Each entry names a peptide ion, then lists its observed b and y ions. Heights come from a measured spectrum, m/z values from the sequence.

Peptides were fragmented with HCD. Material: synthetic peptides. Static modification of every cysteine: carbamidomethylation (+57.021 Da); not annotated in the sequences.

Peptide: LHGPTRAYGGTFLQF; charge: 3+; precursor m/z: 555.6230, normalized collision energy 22
166.086=25 (y1)
251.150=4 (b2)
294.145=6 (y2)
308.172=1 (b3)
407.229=1 (y3)
448.741=1 (b8 2+)
506.272=1 (b5)
556.286=100 (b11 2+)
629.820=49 (b12 2+)
630.822=6 (y11 2+)
679.349=1 (y12 2+)
686.362=27 (b13 2+)
750.391=24 (b14 2+)
896.474=1 (b8)
1111.564=1 (b11)
1258.633=1 (b12)
1371.717=1 (b13)

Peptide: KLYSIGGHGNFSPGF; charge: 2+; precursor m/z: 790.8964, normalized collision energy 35
166.086=19 (y1)
223.108=20 (y2)
242.186=5 (b2)
320.160=100 (y3)
405.250=4 (b3)
407.193=12 (y4)
457.248=8 (b9 2+)
514.270=14 (b10 2+)
605.366=6 (b5)
719.409=5 (b7)
856.468=8 (b8)
976.427=7 (y10)
1027.532=4 (b10)
1174.600=5 (b11)
1261.632=7 (b12)

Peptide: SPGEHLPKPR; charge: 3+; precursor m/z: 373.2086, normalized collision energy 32
175.119=14 (y1)
185.092=8 (b2)
249.163=22 (y4 2+)
272.172=25 (y2)
305.705=4 (y5 2+)
374.235=12 (y6 2+)
400.267=6 (y3)
438.756=2 (y7 2+)
467.267=41 (y8 2+)
497.319=100 (y4)
508.215=7 (b5)
515.793=20 (y9 2+)
610.404=15 (y5)
747.462=3 (y6)

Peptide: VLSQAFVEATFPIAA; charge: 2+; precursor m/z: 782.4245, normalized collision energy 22
161.092=32 (y2)
371.229=100 (y4)
499.287=7 (b5)
518.297=24 (y5)
646.356=25 (b6)
690.382=11 (y7)
745.424=23 (b7)
819.425=16 (y8)
945.504=8 (b9)
1046.552=12 (b10)
1193.620=22 (b11)

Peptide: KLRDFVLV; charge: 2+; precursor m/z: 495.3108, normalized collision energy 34
118.086=22 (y1)
231.170=45 (y2)
257.161=1 (b4 2+)
330.695=9 (b5 2+)
380.229=53 (b6 2+)
398.287=4 (b3)
436.771=46 (b7 2+)
513.314=10 (b4)
660.383=20 (b5)
748.435=4 (y6)
759.451=100 (b6)
861.519=8 (y7)
872.535=33 (b7)

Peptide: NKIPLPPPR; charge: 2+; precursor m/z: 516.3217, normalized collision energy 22
175.119=1 (y1)
243.145=27 (b2)
338.711=1 (y6 2+)
356.229=64 (b3)
369.224=1 (y3)
395.253=2 (y7 2+)
459.300=1 (y8 2+)
466.277=5 (y4)
566.366=4 (b5)
579.361=1 (y5)
676.414=100 (y6)
789.498=13 (y7)

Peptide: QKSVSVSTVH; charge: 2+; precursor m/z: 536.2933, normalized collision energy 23
156.077=74 (y1)
255.145=9 (y2)
257.161=8 (b2)
315.166=1 (y6 2+)
344.193=7 (b3)
356.193=6 (y3)
408.217=9 (y8 2+)
443.225=32 (y4)
443.261=4 (b4)
458.759=1 (b9 2+)
472.264=16 (y9 2+)
530.293=2 (b5)
542.293=19 (y5)
629.325=61 (y6)
728.394=18 (y7)
815.426=100 (y8)
817.441=2 (b8)
916.510=18 (b9)

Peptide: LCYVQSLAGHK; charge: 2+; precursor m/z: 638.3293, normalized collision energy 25
147.113=7 (y1)
274.122=71 (b2)
284.172=2 (y2)
341.193=10 (y3)
412.230=10 (y4)
437.185=29 (b3)
501.772=11 (y9 2+)
525.314=6 (y5)
536.254=9 (b4)
565.277=2 (b10 2+)
581.787=48 (y10 2+)
612.346=25 (y6)
664.312=3 (b5)
740.405=41 (y7)
751.344=2 (b6)
839.473=43 (y8)
935.466=2 (b8)
1002.537=100 (y9)
1129.546=4 (b10)
1162.567=5 (y10)

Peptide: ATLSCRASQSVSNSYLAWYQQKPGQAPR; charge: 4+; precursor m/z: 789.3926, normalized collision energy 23
173.092=15 (b2)
175.119=1 (y1)
272.172=3 (y2)
343.209=2 (y3)
373.208=4 (b4)
377.222=2 (y7 2+)
424.208=1 (b8 2+)
488.237=4 (b9 2+)
505.281=3 (y9 2+)
528.289=1 (y5)
531.753=18 (b10 2+)
569.298=1 (y14 3+)
581.288=6 (b11 2+)
586.812=11 (y10 2+)
624.804=10 (b12 2+)
625.342=23 (y6)
679.852=26 (y11 2+)
681.825=3 (b13 2+)
689.340=2 (b6)
715.370=40 (y12 2+)
725.341=16 (b14 2+)
753.437=4 (y7)
760.377=5 (b7)
771.912=49 (y13 2+)
806.873=1 (b15 2+)
847.409=7 (b8)
853.444=38 (y14 2+)
863.415=3 (b16 2+)
876.427=2 (b23 3+)
881.495=5 (y8)
896.960=29 (y15 2+)
898.933=3 (b17 2+)
928.121=8 (y24 3+)
953.982=33 (y16 2+)
957.131=34 (y25 3+)
975.468=11 (b9)
991.973=3 (b18 2+)
994.826=30 (y26 3+)
997.498=100 (y17 2+)
1009.554=5 (y9)
1028.509=1 (y27 3+)
1047.032=9 (y18 2+)
1062.500=12 (b10)
1073.505=1 (b19 2+)
1090.548=17 (y19 2+)
1154.577=1 (y20 2+)
1161.568=13 (b11)
1172.617=3 (y10)
1248.600=4 (b12)
1358.696=3 (y11)
1429.734=2 (y12)
1449.675=1 (b14)

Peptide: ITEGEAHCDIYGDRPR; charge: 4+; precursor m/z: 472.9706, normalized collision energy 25
175.119=1 (y1)
214.640=4 (y3 2+)
215.139=10 (b2)
272.172=1 (y2)
300.664=1 (y5 2+)
382.196=1 (y6 2+)
428.273=1 (y3)
430.200=3 (y10 3+)
438.738=6 (y7 2+)
453.879=5 (y11 3+)
496.251=1 (y8 2+)
496.893=1 (y12 3+)
507.203=1 (b9 2+)
515.900=23 (y13 3+)
558.914=56 (y14 3+)
572.255=1 (b15 3+)
576.267=7 (y9 2+)
592.597=100 (y15 3+)
600.321=1 (y5)
644.796=6 (y10 2+)
680.315=7 (y11 2+)
744.836=1 (y12 2+)
763.385=1 (y6)
773.347=15 (y13 2+)
837.868=1 (y14 2+)
876.469=1 (y7)

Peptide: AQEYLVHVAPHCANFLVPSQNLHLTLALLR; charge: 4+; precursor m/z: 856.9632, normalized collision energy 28
175.119=16 (y1)
200.103=38 (b2)
329.146=24 (b3)
468.803=16 (y8 2+)
492.209=9 (b4)
605.293=17 (b5)
623.322=8 (b11 2+)
686.456=24 (y6)
703.338=16 (b12 2+)
704.361=17 (b6)
738.438=100 (y13 2+)
773.091=8 (y20 3+)
787.972=26 (y14 2+)
795.878=12 (b14 2+)
799.540=17 (y7)
805.442=39 (y21 3+)
829.121=29 (y22 3+)
841.420=12 (b7)
844.515=19 (y15 2+)
862.144=15 (y23 3+)
869.412=31 (b15 2+)
907.831=42 (y24 3+)
918.049=11 (y16 2+)
925.954=25 (b16 2+)
936.599=19 (y8)
940.489=19 (b8)
940.853=16 (y25 3+)
1010.589=28 (y18 2+)
1011.526=24 (b9)
1032.902=13 (y27 3+)
1075.917=19 (y28 3+)
1090.604=15 (y19 2+)
1245.637=11 (b11)
1475.869=30 (y13)

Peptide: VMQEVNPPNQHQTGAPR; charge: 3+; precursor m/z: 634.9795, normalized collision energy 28
175.119=1 (y1)
231.116=6 (b2)
272.172=2 (y2)
343.209=1 (y3)
359.175=5 (b3)
383.701=1 (y7 2+)
400.230=1 (y4)
488.217=9 (b4)
501.278=2 (y5)
504.752=1 (y9 2+)
553.279=11 (y10 2+)
587.286=3 (b5)
601.805=100 (y11 2+)
658.826=26 (y12 2+)
701.329=3 (b6)
708.361=11 (y13 2+)
766.395=2 (y7)
772.882=12 (y14 2+)
836.911=11 (y15 2+)
894.454=1 (y8)
902.431=2 (y16 2+)
1008.497=1 (y9)
1105.550=4 (y10)
1202.603=4 (y11)
1316.645=1 (y12)